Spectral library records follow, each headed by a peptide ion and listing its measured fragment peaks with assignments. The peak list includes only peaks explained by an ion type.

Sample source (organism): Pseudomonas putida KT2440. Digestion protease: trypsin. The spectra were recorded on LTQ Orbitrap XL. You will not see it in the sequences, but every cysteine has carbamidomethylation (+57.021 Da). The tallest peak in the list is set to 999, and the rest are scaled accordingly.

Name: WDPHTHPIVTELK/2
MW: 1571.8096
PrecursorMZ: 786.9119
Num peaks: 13
129.102 131 y1-H2O
147.113 85 y1
235.119 362 int PH
260.196 176 y2
473.226 46 int PHTH
490.287 44 y4
587.826 40 y10++
627.353 328 y11-H2O++
636.359 999 y11++
778.398 39 prec-NH3++
799.489 195 y7
936.556 116 y8
1037.596 156 y9
Match probability: 99%